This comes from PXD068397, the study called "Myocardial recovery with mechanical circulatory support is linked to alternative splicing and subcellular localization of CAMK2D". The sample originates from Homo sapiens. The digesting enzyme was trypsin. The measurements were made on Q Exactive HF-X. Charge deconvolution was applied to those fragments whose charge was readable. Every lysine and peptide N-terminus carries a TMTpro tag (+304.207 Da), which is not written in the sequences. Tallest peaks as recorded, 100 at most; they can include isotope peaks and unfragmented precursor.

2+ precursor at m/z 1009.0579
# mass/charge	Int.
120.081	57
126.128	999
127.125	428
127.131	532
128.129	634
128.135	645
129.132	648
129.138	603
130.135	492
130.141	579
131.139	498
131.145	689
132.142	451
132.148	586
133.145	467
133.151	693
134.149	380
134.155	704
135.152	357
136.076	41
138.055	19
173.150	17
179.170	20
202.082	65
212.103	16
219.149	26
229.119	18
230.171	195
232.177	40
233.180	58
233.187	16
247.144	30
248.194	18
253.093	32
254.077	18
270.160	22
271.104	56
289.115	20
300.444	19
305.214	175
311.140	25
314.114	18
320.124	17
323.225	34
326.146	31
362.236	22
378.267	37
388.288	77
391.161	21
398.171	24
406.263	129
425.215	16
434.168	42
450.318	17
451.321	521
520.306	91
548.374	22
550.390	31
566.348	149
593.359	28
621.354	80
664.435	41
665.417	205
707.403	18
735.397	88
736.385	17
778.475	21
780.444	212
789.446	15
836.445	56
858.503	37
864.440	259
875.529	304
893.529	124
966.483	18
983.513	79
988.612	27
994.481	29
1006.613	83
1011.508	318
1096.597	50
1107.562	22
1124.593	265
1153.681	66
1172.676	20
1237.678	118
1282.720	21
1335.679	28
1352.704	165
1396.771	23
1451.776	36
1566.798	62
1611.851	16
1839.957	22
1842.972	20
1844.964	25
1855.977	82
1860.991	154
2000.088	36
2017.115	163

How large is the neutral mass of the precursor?
Result 2016.101 Da; calc: (m/z − 1.00728) × 2.

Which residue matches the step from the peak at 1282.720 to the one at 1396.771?
The observed gap, 114.051, agrees with the residue mass of asparagine (N), 114.043.

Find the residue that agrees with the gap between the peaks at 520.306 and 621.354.
The two peaks differ by 101.048; this matches threonine (T), residue mass 101.048.

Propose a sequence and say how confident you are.
TNTNEFLIDVDK 99%

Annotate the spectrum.
reporter (126.128), reporter (134.155), reporter (133.151), reporter (131.145), reporter (129.132), reporter (128.135), reporter (128.129), reporter (129.138), reporter (132.148), reporter (130.141), reporter (127.131), y1 (451.321), reporter (131.139), reporter (130.135), reporter (133.145), reporter (132.142), reporter (127.125), reporter (134.149), reporter (135.152), b6 (1011.508), b7 (1124.593), b5 (864.440), y4 (780.444), y3 (665.417), tag ion (305.214), b9 (1352.704), p (2017.115), y2 (566.348), b1 (406.263), y5 (893.529), b8 (1237.678), b2 (520.306), b4 (735.397), y6 (1006.613), b3 (621.354), a6 (983.513), y7 (1153.681), b11 (1566.798), Imm-F (120.081), a5 (836.445), a7 (1096.597), a1 (378.267), b10 (1451.776), b6-NH3 (994.481), a3 (593.359), b9-NH3 (1335.679), y9 (1396.771), b7-NH3 (1107.562), y8 (1282.720), int. NEF (391.161), a4 (707.403), int. ID (229.119), y11 (1611.851)

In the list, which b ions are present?
b1, b2, b3, b4, b5, b6, b7, b8, b9, b10 and b11.